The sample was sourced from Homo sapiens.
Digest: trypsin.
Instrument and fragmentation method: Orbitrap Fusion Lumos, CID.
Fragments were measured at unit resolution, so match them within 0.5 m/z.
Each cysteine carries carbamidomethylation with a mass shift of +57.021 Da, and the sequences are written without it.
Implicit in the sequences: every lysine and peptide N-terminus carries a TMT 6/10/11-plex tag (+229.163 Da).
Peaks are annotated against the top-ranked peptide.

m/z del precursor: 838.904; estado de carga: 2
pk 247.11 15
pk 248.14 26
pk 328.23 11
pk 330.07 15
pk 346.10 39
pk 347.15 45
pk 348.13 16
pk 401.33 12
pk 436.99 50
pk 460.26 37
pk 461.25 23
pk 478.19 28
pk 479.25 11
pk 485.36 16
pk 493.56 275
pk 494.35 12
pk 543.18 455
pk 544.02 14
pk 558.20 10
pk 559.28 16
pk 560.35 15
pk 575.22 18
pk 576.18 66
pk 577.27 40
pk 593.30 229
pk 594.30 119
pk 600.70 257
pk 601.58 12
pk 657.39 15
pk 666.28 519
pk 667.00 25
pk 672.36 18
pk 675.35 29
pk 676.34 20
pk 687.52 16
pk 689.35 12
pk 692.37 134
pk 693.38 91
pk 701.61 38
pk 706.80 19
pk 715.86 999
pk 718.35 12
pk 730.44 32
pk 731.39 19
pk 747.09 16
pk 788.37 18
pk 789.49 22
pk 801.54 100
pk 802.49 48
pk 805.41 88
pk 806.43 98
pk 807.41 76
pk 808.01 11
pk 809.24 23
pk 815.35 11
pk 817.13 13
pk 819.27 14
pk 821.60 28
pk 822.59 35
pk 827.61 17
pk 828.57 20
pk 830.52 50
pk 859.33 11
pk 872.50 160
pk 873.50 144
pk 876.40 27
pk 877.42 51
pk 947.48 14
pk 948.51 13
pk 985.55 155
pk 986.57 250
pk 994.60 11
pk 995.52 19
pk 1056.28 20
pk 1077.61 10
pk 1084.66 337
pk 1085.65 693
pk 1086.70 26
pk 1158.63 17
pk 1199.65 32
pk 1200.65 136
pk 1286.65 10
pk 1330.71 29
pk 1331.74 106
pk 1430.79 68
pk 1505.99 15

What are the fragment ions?
1084.66 (b8), 593.30 (y5), 872.50 (b6), 985.55 (b7), 692.37 (y6), 594.30 (y5 isotope), 801.54 (b5), 805.41 (y7), 576.18 (y5-NH3), 802.49 (b5 isotope), 347.15 (y3), 460.26 (y4-H2O), 1199.65 (b9), 730.44 (b4), 675.35 (y6-NH3), 1330.71 (b10), 478.19 (y4), 876.40 (y8), 248.14 (y2), 731.39 (b4 isotope), 479.25 (y4 isotope)

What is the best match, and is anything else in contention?
DQQEAALVDMVND
Estimated confidence: very strong, 99%
Not ruled out: n/a

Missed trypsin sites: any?
The peptide contains none.

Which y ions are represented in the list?
y2, y3, y4, y5, y6, y7 and y8.